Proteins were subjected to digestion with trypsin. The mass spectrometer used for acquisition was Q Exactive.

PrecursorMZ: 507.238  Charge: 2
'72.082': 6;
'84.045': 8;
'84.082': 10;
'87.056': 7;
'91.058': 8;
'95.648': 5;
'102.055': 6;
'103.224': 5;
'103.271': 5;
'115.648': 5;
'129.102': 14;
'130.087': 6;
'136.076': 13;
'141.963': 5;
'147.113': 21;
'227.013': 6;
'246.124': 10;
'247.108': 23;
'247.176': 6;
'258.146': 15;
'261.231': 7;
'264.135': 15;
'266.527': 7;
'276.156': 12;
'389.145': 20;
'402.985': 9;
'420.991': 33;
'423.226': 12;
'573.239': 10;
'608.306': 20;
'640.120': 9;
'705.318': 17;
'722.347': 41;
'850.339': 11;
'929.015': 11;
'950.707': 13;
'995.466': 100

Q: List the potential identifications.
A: QYNANFEK (99%)

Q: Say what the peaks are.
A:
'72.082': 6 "?";
'84.045': 8 "E-H2O immonium";
'84.082': 10 "K-NH3 immonium";
'87.056': 7 "N immonium";
'91.058': 8 "?";
'95.648': 5 "?";
'102.055': 6 "E immonium";
'103.224': 5 "?";
'103.271': 5 "?";
'115.648': 5 "?";
'129.102': 14 "y_1-H2O";
'130.087': 6 "y_1-NH3";
'136.076': 13 "Y immonium";
'141.963': 5 "?";
'147.113': 21 "y_1";
'227.013': 6 "?";
'246.124': 10 "?";
'247.108': 23 "?";
'247.176': 6 "?";
'258.146': 15 "y_2-H2O";
'261.231': 7 "?";
'264.135': 15 "a_2";
'266.527': 7 "?";
'276.156': 12 "y_2";
'389.145': 20 "b_3-NH3";
'402.985': 9 "?";
'420.991': 33 "?";
'423.226': 12 "y_3";
'573.239': 10 "b_5-H2O";
'608.306': 20 "y_5";
'640.120': 9 "?";
'705.318': 17 "y_6-NH3";
'722.347': 41 "y_6";
'850.339': 11 "b_7-NH3";
'929.015': 11 "?";
'950.707': 13 "?";
'995.466': 100 "?"